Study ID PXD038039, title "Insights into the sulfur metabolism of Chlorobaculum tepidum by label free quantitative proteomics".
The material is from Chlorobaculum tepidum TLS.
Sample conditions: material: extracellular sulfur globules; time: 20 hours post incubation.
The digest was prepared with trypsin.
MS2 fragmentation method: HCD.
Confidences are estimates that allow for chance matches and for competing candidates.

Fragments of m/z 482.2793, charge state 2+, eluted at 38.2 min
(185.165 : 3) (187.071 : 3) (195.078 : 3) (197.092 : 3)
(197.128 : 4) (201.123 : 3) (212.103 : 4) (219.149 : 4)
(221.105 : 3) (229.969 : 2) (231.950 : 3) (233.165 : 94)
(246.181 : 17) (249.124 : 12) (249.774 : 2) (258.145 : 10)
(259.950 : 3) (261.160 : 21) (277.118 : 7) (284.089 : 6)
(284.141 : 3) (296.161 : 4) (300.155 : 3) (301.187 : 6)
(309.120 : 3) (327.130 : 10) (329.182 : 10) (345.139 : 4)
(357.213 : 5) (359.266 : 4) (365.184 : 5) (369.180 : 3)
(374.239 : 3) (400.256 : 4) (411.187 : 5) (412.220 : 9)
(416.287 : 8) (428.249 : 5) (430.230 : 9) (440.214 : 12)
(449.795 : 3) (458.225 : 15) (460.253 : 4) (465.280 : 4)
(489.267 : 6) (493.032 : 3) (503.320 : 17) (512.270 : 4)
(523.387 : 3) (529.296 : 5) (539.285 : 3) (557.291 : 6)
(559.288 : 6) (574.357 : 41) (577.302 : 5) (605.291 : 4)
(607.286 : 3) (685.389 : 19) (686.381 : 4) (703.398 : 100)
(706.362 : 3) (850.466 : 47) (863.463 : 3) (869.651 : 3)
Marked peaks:
y2 +VK	246.18
y3 +L	359.27
y4 +G	416.29
y5 +S	503.32
y6 +A	574.36
y7 +E	703.40
y8 +F	850.47
b2 +LF	261.16
b6	605.29
y7-H2O	685.39
a2	233.17
a6	577.30
int. FE-CO	249.12
int. SGL	258.15
int. FE	277.12
int. ASGL	329.18
int. EASG	345.14
int. SGLV	357.21
ID: LFEASGLVK (prob. 99%)
Theoretical neutral mass: 962.5437 Da | Bond coverage: 7 of 8 | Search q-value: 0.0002 | Taxon: Chlorobaculum tepidum | Residues the ladder does not order: V8-K9